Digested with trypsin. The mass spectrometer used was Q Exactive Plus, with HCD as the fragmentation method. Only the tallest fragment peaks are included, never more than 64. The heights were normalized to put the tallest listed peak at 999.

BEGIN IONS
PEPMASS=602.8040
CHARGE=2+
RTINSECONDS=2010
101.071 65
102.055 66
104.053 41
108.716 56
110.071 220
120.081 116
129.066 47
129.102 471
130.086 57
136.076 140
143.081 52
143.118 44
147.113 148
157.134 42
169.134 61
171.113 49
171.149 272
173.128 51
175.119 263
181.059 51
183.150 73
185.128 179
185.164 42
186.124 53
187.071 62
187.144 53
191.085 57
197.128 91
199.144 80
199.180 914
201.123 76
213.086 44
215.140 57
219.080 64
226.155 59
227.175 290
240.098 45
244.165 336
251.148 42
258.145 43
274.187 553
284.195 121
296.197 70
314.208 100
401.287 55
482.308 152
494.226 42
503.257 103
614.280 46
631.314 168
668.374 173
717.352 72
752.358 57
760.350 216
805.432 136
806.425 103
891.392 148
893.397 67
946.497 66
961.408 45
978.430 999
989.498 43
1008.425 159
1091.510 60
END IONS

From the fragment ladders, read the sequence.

Neutral mass 1203.593 Da (precursor m/z 602.8040, 2+).

Series: y; read from: C-terminus; start: water plus a proton (19.018):
y1 175.119: +156.101 = R
y2 274.187: +99.068 = V
y? 503.257: +229.070 = a gap consistent with D + N
y? 631.314: +128.057 = Q
y? 760.350: +129.036 = E
y? 891.392: +131.042 = M
y? 978.430: +87.038 = S
y? 1091.510: +113.080 = L/I
Delta mass, final y ion to intact peptide (MH+): 113.09 = L/I

b series, read from the N-terminus, starting from a proton (1.007):
b2 227.175: +226.168 = a mass that would fit L/I + L/I
b3 314.208: +87.033 = S

These singly charged ions give only part of the sequence: LLSMEQ<gap 229.070>VR. L = Leu or Ile.

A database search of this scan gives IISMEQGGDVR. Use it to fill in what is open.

229.070 = GGD (calculated 229.070)
The whole peptide comes to 1203.592 Da, against 1203.593 measured.

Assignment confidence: 0.99
Assigned peaks:
y(1): 175.119
y(2): 274.187
y(5): 503.257
y(6): 631.314
y(7): 760.350
y(8): 891.392
y(9): 978.430
y(10): 1091.510
b(2): 227.175
b(3): 314.208
y(6)-NH3: 614.280
y(9)-NH3: 961.408
b(3)-H2O: 296.197
a(2): 199.180
int. IS-CO: 173.128
int. SM-CO: 191.085
int. IS: 201.123
int. SM: 219.080
imm(Q): 101.071
imm(E): 102.055
imm(M): 104.053